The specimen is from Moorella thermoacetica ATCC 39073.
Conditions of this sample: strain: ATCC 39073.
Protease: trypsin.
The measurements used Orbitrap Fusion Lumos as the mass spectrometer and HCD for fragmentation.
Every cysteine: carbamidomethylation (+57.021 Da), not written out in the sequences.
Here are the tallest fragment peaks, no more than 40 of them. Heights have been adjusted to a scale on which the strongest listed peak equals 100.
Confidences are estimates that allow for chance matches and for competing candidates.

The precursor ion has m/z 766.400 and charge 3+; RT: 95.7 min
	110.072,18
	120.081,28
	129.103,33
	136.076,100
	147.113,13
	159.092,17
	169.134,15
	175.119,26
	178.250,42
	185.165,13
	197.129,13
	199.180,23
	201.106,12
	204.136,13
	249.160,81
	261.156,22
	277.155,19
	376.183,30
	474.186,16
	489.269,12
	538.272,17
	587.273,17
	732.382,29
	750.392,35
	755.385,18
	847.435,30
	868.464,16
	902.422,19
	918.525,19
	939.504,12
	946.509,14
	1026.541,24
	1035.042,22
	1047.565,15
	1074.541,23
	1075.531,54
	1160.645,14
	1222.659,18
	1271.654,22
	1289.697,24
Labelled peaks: 147.113 -> y1, 204.136 -> y2, 261.156 -> y3, 376.183 -> y4, 489.269 -> y5, 847.435 -> y8, 1075.531 -> y10, 538.272 -> y10^2+, 1271.654 -> y12, 277.155 -> b2, 1026.541 -> b10, 1222.659 -> b12, 129.103 -> y1-H2O, 249.160 -> a2, 169.134 -> int PV-CO, 197.129 -> int PV, 474.186 -> int PMMN, 587.273 -> int PMMNI, 110.072 -> immonium H, 136.076 -> immonium Y
Proposed peptides:
#1 YLGGVNAHTLPVPMMNILN(deam)GGK | 90%
Chemical formula: C102H165N27O29S2 | Monoisotopic mass: 2296.1708 Da | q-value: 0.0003 | Neutral mass: 2296.178 Da | Residues the ladder does not order: Y1-L2, G3-L10, P11-V12, P13-M14, M15-I17